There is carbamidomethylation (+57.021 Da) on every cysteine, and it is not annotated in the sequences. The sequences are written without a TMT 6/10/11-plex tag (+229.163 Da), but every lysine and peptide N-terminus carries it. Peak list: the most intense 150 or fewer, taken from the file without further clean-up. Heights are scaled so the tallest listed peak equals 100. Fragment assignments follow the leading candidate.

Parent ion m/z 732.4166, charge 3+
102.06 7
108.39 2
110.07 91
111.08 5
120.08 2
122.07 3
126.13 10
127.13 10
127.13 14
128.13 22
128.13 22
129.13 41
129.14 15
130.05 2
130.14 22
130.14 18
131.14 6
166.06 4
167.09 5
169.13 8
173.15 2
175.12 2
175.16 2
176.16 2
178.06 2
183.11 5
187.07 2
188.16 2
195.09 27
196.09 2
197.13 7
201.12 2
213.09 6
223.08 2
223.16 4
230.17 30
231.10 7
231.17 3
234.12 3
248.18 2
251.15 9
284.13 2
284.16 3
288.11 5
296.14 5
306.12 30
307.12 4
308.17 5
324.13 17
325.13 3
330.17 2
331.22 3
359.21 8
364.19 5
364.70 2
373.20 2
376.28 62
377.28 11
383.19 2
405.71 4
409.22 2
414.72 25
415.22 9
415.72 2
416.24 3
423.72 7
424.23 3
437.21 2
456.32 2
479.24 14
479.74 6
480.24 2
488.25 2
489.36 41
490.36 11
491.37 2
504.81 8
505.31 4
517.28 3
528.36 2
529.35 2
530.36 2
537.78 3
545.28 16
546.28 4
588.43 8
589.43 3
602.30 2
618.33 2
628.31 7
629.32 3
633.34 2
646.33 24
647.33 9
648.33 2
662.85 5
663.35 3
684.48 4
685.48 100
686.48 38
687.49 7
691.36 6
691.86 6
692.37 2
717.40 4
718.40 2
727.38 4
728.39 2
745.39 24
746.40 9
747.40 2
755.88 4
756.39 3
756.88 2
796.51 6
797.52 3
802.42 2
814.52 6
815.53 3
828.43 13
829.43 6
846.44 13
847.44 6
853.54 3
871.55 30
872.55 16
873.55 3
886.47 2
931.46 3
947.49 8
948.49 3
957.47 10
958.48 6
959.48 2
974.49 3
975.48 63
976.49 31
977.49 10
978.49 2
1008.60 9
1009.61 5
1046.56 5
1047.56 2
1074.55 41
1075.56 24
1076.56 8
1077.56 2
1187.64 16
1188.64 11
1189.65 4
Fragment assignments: 376.28 = y1+ +K; 489.36 = y2+ +I; 588.43 = y3+ +V; 685.48 = y4+ +P; 814.52 = y5+ +E; 871.55 = y6+ +G; 1008.60 = y7+ +H; 504.81 = y7++; 359.21 = b1+ +E; 416.24 = b2+ +G; 545.28 = b3+ +E; 646.33 = b4+ +T; 745.39 = b5+ +V; 846.44 = b6+ +T; 975.48 = b7+ +E; 1074.55 = b8+ +V; 1187.64 = b9+ +I; 662.85 = b10++ +H; 691.36 = b11++ +G; 755.88 = b12++ +E; 796.51 = y5-H2O+; 853.54 = y6-H2O+; 628.31 = b4-H2O+; 727.38 = b5-H2O+; 828.43 = b6-H2O+; 957.47 = b7-H2O+; 331.22 = a1+; 517.28 = a3+; 618.33 = a4+; 717.40 = a5+; 947.49 = a7+; 1046.56 = a8+; 167.09 = internal HG-CO; 169.13 = internal PV-CO; 183.11 = internal TV-H2O; 187.07 = internal GE; 195.09 = internal HG; 197.13 = internal PV; 201.12 = internal TV; 213.09 = internal ET-H2O; 223.16 = internal IH-CO; 231.10 = internal ET; 251.15 = internal IH; 284.13 = internal GEP; 306.12 = internal HGE-H2O; 308.17 = internal IHG; 324.13 = internal HGE; 330.17 = internal ETV; 383.19 = internal GEPV; 437.21 = internal IHGE; 102.06 = Imm-E; 110.07 = Imm-H; 230.17 = whole tag; 126.13 = tag reporter; 127.13 = tag reporter; 127.13 = tag reporter; 128.13 = tag reporter; 128.13 = tag reporter; 129.13 = tag reporter; 129.14 = tag reporter; 130.14 = tag reporter; 130.14 = tag reporter; 131.14 = tag reporter; 111.08 = Imm-H M+1; 196.09 = internal HG M+1; 231.17 = whole tag M+1; 307.12 = internal HGE-H2O M+1; 325.13 = internal HGE M+1; 377.28 = y1+ M+1; 490.36 = y2+ M+1; 491.37 = y2+ M+2; 505.31 = y7++ M+1; 546.28 = b3+ M+1; 589.43 = y3+ M+1; 629.32 = b4-H2O+ M+1; 647.33 = b4+ M+1; 648.33 = b4+ M+2; 663.35 = b10++ M+1; 686.48 = y4+ M+1; 687.49 = y4+ M+2; 691.86 = b11++ M+1; 692.37 = b11++ M+2; 718.40 = a5+ M+1; 728.39 = b5-H2O+ M+1; 746.40 = b5+ M+1; 747.40 = b5+ M+2; 756.39 = b12++ M+1; 756.88 = b12++ M+2; 797.52 = y5-H2O+ M+1; 815.53 = y5+ M+1; 829.43 = b6-H2O+ M+1; 847.44 = b6+ M+1; 872.55 = y6+ M+1; 873.55 = y6+ M+2; 948.49 = a7+ M+1; 958.48 = b7-H2O+ M+1; 959.48 = b7-H2O+ M+2; 976.49 = b7+ M+1; 977.49 = b7+ M+2; 978.49 = b7+ M+3; 1009.61 = y7+ M+1; 1047.56 = a8+ M+1; 1075.56 = b8+ M+1; 1076.56 = b8+ M+2; 1077.56 = b8+ M+3; 1188.64 = b9+ M+1; 1189.65 = b9+ M+2
What it could be:
- EGETVTEVIHGEPVIK - 0.99
Modifications: only the fixed ones
Elemental formula: C92[13C]8H165N21[15N]2O31
Calculated monoisotopic mass: 2194.2251 Da
Precursor mass error: +1.3 ppm
Backbone bonds with an ion: 15 of 15
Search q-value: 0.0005
Observed mass: 2194.228 Da
Order taken from the database: none

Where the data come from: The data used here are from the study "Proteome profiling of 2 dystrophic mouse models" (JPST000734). The analysed material came from Mus musculus. Sample conditions: strain: C57BL/6 background; material: tibialis anterior muscle; health: mixed: healthy and Duchenne muscular dystrophy models; multiplexed genotypes: wild type, mdx, mdx52 (3 mice each); fraction: IEF fraction 45. Protease for the digest: trypsin. Fragment spectra were generated by HCD and measured on Q Exactive.